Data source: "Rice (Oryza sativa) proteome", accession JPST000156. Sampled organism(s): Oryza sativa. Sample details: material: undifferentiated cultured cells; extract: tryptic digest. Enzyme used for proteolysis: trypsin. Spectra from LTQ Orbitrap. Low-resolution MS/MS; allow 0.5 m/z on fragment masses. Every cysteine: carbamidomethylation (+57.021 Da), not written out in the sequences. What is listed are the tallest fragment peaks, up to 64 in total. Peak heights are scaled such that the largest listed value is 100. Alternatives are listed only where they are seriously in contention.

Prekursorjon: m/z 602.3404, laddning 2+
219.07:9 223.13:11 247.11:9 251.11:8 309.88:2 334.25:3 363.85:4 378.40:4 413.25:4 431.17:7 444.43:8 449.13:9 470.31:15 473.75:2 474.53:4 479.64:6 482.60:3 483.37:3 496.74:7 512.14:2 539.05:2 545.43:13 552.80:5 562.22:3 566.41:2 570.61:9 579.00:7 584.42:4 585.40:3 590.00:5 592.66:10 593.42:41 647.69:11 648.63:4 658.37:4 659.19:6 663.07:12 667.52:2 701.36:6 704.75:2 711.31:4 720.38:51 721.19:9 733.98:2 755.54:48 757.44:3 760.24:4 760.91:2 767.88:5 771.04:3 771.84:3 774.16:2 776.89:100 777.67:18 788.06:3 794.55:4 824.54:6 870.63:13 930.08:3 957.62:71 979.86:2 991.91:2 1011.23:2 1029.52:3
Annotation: 444.43 (y4); 545.43 (y5); 658.37 (y6); 755.54 (y7); 870.63 (y8); 957.62 (y9); 247.11 (b2); 334.25 (b3); 449.13 (b4); 1029.52 (b10); 470.31 (y9-H2O^2); 431.17 (b4-H2O); 219.07 (a2); 593.42 (precursor-H2O^2)
Sequence: VFSDPITGLVR - 99%
Mods: none; Calculated mass: 1202.6659 Da; Precursor error: +0.3 ppm; Backbone bonds with an ion: 7 of 10; Species: Oryza sativa